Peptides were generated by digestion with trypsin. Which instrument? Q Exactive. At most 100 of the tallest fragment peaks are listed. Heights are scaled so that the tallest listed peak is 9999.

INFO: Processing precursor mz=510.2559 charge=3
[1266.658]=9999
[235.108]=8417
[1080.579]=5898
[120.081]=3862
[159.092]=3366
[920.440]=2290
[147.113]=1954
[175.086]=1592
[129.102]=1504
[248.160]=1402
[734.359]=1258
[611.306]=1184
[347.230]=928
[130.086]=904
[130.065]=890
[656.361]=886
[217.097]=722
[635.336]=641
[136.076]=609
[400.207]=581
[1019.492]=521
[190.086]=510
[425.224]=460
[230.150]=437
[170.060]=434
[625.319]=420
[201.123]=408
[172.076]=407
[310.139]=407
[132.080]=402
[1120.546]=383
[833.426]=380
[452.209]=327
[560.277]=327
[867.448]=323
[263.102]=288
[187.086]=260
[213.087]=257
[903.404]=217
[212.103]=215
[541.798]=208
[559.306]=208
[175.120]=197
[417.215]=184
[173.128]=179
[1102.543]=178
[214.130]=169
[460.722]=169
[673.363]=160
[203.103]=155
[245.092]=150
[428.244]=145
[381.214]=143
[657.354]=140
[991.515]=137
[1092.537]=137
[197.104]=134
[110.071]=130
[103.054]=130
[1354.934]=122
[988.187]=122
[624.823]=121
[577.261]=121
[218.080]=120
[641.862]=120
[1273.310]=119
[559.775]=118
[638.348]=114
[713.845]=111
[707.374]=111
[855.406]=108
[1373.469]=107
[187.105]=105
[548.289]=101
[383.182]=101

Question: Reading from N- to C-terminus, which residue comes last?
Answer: Residue: lysine (K).

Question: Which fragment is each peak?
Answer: [(120.081, "immonium F"), (129.102, "y1-H2O"), (130.086, "y1-NH3"), (147.113, "y1"), (159.092, "immonium W"), (173.128, "internal VT-CO"), (201.123, "internal VT"), (212.103, "internal PN"), (213.087, "internal PD"), (214.130, "internal GR"), (230.150, "y2-H2O"), (235.108, "a2"), (245.092, "b2-H2O"), (248.160, "y2"), (263.102, "b2"), (310.139, "internal PPD"), (347.230, "y3"), (400.207, "internal WGR"), (425.224, "y8-H2O 2+"), (559.306, "y5"), (624.823, "y11-H2O 2+"), (625.319, "y11-NH3 2+"), (638.348, "y6-H2O"), (656.361, "y6"), (707.374, "y12 2+"), (867.448, "y8"), (1080.579, "y10"), (1266.658, "y11")]

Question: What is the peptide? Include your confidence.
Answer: DFWGRPNPPDVTK
How sure: 0.99

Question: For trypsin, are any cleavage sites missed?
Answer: Zero.

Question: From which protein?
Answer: Cilia- and flagella-associated protein 52 (CG10064-RA, W8NYV8), residues 675 to 687 (other genes whose proteins hold it: 2).

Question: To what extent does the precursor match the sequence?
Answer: The theoretical value, m/z 510.2563, yields a relative error of -0.8 ppm.